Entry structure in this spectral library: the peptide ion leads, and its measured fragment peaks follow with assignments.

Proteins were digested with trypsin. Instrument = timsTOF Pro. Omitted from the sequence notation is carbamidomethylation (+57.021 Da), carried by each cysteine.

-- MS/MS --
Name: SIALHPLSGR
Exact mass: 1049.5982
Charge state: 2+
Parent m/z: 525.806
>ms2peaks
  95.524,15
  201.126,80 <b2>
  223.159,17
  241.146,22
  272.159,200 <b3>
  272.211,20
  300.171,18
  319.174,14 <y3>
  320.168,29
  322.190,34 <int. ALH>
  323.201,28
  325.183,23
  330.192,35
  348.203,14 <int. LHP>
  357.249,21 <a4>
  364.198,19
  385.242,19 <b4>
  407.278,27
  415.230,31 <y4-NH3>
  419.237,20
  432.259,47 <y4>
  434.263,20
  443.161,25
  450.733,22
  451.264,19
  464.679,19
  477.293,16
  479.185,34
  480.230,32
  494.248,20
  494.307,66 <a5>
  504.302,15 <b5-H2O>
  510.269,18
  511.286,140
  522.307,58 <b5>
  523.611,17
  529.258,19
  529.284,26
  529.308,999 <y5>
  535.388,16
  567.210,23
  579.143,16
  589.326,26
  613.232,26
  631.342,23
  636.783,16
  640.268,15
  649.339,87 <y6-NH3>
  666.365,673
  666.370,67 <y6>
  732.440,22 <b7>
  747.443,19
  762.432,14 <y7-NH3>
  779.453,258 <y7>
  804.482,19
  827.431,16
  833.462,29 <y8-NH3>
  850.487,538 <y8>
  851.523,17
  851.560,15
  860.475,17
  878.956,15
  918.472,19
  1050.603,823 <precursor>
ID confidence: 0.99

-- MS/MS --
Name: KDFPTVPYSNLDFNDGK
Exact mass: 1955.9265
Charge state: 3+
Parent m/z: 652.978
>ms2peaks
  261.123,56 <int. PY>
  298.178,68
  311.130,42
  316.183,46
  328.163,52
  330.143,46
  390.203,50
  391.196,125 <b3>
  392.216,51
  413.669,48
  433.202,110 <y4>
  444.175,66
  445.171,49
  462.206,45
  478.712,50
  484.225,45
  495.287,43
  525.310,44
  529.251,43
  541.288,63
  557.449,51
  562.306,42
  563.250,58
  571.287,363 <b5-H2O>
  572.271,43 <b5-NH3>
  580.270,313 <y5>
  589.295,173 <b5>
  605.259,59
  606.874,45
  613.274,49
  626.776,199 <y11-NH3++>
  635.287,62 <y11++>
  643.362,96
  648.614,48
  660.367,293 <a6>
  667.316,46
  670.352,417 <b6-H2O>
  677.284,76 <y6-H2O>
  679.273,102
  688.363,999 <b6>
  689.409,43
  694.827,53
  695.295,717 <y6>
  695.325,106
  700.285,78
  737.652,70
  758.417,58
  788.332,106
  790.370,56 <y7-H2O>
  808.385,217 <y7>
  818.843,51
  888.391,55
  905.385,63
  922.423,82 <y8>
  922.441,50
  924.429,58
  934.387,64
  948.470,90 <b8>
  992.425,45 <y9-NH3>
  1009.454,280 <y9>
  1017.502,50 <b9-H2O>
  1150.543,47
  1172.506,68 <y10>
  1253.560,185
ID confidence: 0.99

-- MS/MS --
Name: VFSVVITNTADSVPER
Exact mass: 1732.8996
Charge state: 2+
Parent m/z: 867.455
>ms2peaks
  247.139,69
  316.165,331 <b3-H2O>
  334.173,327 <b3>
  342.222,51
  381.242,43
  385.245,68
  387.233,39
  399.262,41
  401.212,893 <y3>
  405.245,219 <a4>
  415.232,562 <b4-H2O>
  433.244,569 <b4>
  461.238,135
  480.316,80
  483.294,87
  498.326,73
  500.280,157 <y4>
  501.307,44
  504.316,71 <a5>
  504.337,46
  514.301,201 <b5-H2O>
  528.315,110
  532.310,704 <b5>
  536.259,40 <y10-H2O++>
  546.328,188
  583.363,40
  587.313,231 <y5>
  617.403,43 <a6>
  627.381,116 <b6-H2O>
  629.363,52
  642.334,52 <y12-H2O++>
  645.392,186 <b6>
  697.376,40
  702.341,211 <y6>
  724.364,42
  730.369,57
  735.876,63 <y14-NH3++>
  746.441,132 <b7>
  773.374,233 <y7>
  784.380,56
  788.874,64
  826.441,65
  858.384,61
  859.426,43
  874.423,188 <y8>
  893.358,52
  943.519,62 <b9-H2O>
  961.539,78 <b9>
  971.434,150 <y9-NH3>
  988.464,532 <y9>
  1073.481,88
  1089.514,999 <y10>
  1131.541,54
  1185.572,148 <y11-NH3>
  1202.593,691 <y11>
  1202.630,90
  1301.666,327 <y12>
  1301.698,54
  1469.744,247 <y14-H2O>
  1547.745,176
  1667.866,124
  1715.890,308
  1732.884,295
  1733.799,265
ID confidence: 0.99